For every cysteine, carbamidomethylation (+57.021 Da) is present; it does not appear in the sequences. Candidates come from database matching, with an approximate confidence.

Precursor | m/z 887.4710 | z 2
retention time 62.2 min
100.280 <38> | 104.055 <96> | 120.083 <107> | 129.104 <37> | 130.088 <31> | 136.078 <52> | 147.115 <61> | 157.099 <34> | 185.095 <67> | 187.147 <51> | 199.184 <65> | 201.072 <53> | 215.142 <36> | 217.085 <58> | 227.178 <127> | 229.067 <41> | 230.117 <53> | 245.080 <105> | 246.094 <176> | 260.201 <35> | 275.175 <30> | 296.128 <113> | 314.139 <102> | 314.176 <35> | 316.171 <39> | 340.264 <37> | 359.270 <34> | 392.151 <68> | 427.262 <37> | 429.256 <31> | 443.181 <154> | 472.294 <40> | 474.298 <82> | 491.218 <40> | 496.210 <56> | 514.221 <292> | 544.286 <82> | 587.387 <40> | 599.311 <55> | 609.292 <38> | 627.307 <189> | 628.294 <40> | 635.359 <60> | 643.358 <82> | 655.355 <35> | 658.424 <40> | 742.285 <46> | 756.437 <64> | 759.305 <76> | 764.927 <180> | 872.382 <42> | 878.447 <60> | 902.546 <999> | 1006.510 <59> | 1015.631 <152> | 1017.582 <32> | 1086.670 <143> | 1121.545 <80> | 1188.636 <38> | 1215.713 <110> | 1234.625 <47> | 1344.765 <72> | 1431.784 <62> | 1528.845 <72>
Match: MNPSEEAIPFAIDVLK - 99%
PTMs: none; Molecular formula: C80H128N18O25S; Monoisotopic mass: 1772.9019 Da; Precursor error: +14.4 ppm; Intensity explained: 72%; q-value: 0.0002; Source protein: N-acetyldiaminopimelate deacetylase (CKN69_12905, A0A7Z8CWR7); Protein positions: 354-369; Residues whose order the peaks leave open: M1-N2, P9-F10
Assigned peaks:
902.546: y8
514.221: PSEEA internal
627.307: PSEEAI internal
764.927: y14^2+
246.094: b2
443.181: PSEE internal
1015.631: y9
1086.670: y10
296.128: PSE-H2O internal
1215.713: y11
120.083: immonium F
314.139: PSE internal
104.055: immonium M
544.286: PFAID internal
643.358: PFAIDV internal
474.298: y4
759.305: b7
1344.765: y12
1528.845: y14
185.095: PS internal
1431.784: y13
147.115: y1
217.085: SE internal
742.285: b7-NH3
229.067: b2-NH3
587.387: y5
658.424: y6
316.171: PFA internal
129.104: y1-H2O
314.176: EAI internal
260.201: y2
157.099: PS-CO internal
359.270: y3
130.088: y1-NH3
429.256: AIPF internal
Further peaks fit a co-eluting peptide: ILIAELDGAGADYPLSR/2 at m/z 887.48, with b2 227.178, b3 340.264, y4 472.294, y5 635.359, y8 878.447, y10 1006.510, y12 1234.625

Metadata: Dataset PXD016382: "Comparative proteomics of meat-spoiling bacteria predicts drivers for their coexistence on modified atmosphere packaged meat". Sample details: material: bacterial cells; medium: meat simulation medium; time: exponential growth phase. Digest: trypsin. For these measurements the instrument was Q Exactive HF-X and fragmentation was done by HCD.